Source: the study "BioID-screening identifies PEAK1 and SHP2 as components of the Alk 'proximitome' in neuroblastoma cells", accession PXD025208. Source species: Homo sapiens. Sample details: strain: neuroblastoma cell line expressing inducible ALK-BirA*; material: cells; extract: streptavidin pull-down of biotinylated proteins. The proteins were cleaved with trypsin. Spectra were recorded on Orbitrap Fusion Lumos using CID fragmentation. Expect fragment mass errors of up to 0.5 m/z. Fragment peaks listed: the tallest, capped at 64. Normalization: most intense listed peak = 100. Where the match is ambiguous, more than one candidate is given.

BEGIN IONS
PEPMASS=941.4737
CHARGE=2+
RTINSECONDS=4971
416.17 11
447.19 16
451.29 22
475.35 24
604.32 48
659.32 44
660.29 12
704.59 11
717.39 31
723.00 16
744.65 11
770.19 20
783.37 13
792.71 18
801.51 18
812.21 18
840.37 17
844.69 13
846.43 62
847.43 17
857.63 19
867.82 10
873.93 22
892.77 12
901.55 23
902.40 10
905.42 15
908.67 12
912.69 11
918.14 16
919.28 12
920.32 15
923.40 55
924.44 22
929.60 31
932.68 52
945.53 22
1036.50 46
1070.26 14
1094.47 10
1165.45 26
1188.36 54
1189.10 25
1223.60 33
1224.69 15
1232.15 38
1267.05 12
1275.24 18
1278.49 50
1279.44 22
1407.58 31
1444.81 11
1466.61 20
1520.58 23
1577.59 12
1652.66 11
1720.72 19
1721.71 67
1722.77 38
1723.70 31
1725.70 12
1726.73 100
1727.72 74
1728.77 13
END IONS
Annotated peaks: 416.17 = y(3); 659.32 = y(5); 1036.50 = y(8); 1165.45 = y(9); 1278.49 = y(10); 1407.58 = y(11); 1520.58 = y(12); 475.35 = b(2); 604.32 = b(3); 717.39 = b(4); 846.43 = b(5); 945.53 = b(6); 1094.47 = b(7); 1223.60 = b(8); 1466.61 = b(10); 920.32 = y(7)-NH3; 447.19 = a(2); 932.68 = prec-H2O²⁺; 660.29 = y(5)+i; 847.43 = b(5)+i; 1224.69 = b(8)+i; 1279.44 = y(10)+i
Sequence: (+304.21)-GLELEVC(+45.99)ENELQR
ID confidence: 0.99
Mods: a TMTpro tag on the N-terminus and methylthio (MMTS) blocking on C7
Precursor error: +1.7 ppm
Cleavages seen: 9 of 12
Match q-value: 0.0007
Measured neutral mass: 1880.933 Da
Order not fixed by the main ion series: N9-E10, L11-R13